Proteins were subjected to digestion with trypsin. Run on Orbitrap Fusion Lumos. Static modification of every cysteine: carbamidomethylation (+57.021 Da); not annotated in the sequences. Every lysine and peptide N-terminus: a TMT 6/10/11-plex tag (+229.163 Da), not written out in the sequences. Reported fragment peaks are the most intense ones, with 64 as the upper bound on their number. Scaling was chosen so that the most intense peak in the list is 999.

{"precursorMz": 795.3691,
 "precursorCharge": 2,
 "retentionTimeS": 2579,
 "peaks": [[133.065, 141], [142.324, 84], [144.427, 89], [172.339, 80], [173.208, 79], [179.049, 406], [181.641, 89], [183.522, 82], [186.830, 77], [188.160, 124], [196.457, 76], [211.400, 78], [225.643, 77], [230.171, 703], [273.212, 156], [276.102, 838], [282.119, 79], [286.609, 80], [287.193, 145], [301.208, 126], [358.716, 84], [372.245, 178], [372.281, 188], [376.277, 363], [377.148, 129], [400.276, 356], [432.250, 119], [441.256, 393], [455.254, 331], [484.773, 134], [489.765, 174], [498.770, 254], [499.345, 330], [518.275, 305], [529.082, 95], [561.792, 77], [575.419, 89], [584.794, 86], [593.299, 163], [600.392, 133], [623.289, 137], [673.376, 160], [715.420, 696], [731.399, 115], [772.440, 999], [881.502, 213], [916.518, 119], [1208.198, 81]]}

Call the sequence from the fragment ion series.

Precursor: m/z 795.3691; charge: 2+; neutral mass: 1588.724 Da.

y series, reading in from the C-terminus, initial value water plus a proton (19.018):
y1 179.049: +160.031 = C(+57.02)
y2 276.102: +97.053 = P
y3 377.148: +101.046 = T
Going from the last y ion to the whole peptide (MH+): 1212.58 = residues not identified by this step

b ions: N-terminus first, starting mass one proton (1.007):
b1 287.193: +286.186 = G with the terminal +229.16
b2 400.276: +113.083 = L/I
b3 499.345: +99.069 = V
b4 600.392: +101.047 = T
b5 715.420: +115.028 = D
b6 772.440: +57.020 = G

Joining the ladders at b 772.440 and y 377.148: 441.15 = residues not identified by this step

From these steps alone: GLVTDG<gap 441.15>TPC. L = Leu or Ile.

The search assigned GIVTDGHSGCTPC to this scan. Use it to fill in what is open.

441.15: HSGC(cam), 441.143 by calculation
Total: 1588.718 Da calculated, 1588.724 Da from the precursor.

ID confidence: 99%
Ion assignments: b6+ at 772.44; y2+ at 276.10; whole tag at 230.17; b5+ at 715.42; y1+ at 179.05; b2+ at 400.28; b7++ at 455.25; b3+ at 499.35; b9-H2O++ at 518.28; b8++ at 498.77; a2+ at 372.28; b8-H2O++ at 489.77; b1+ at 287.19; b4+ at 600.39; y3+ at 377.15; internal GHS at 282.12